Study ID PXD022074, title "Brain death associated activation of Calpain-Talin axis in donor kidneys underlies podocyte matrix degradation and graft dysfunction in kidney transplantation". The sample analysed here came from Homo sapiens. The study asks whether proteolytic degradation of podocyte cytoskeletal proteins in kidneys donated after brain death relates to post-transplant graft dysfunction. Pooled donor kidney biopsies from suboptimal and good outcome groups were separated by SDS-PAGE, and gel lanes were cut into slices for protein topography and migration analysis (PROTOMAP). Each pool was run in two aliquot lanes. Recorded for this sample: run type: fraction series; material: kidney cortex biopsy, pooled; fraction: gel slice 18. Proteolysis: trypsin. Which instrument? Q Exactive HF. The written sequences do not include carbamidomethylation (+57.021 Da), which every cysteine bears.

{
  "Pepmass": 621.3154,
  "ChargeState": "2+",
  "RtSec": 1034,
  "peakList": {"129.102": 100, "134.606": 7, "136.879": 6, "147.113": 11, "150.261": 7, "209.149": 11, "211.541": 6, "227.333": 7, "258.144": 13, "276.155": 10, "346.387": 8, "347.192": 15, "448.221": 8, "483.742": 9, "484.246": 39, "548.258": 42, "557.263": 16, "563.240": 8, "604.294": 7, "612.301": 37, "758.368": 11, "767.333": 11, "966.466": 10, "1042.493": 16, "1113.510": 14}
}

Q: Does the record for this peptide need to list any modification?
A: No reportable modification.

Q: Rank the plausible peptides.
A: KAGSGKNDHAEK
Match probability: 99%
Close rivals: -

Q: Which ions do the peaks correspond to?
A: {"y1": 147.113, "y2": 276.155, "y3": 347.192, "y4": 484.246, "y10": 1042.493, "y11": 1113.510, "y11^2": 557.263, "b8": 758.368, "b9^2": 448.221, "b10": 966.466, "b10^2": 483.742, "b11^2": 548.258, "y1-H2O": 129.102, "y2-H2O": 258.144, "precursor-H2O^2": 612.301}

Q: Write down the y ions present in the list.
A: y1, y2, y3, y4, y10 and y11.

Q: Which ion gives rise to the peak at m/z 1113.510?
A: The annotation at m/z 1113.510 is y11, which stands for the last 11 residues (AGSGKNDHAEK), charge 1+.

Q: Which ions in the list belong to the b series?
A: b8, b9, b10 and b11.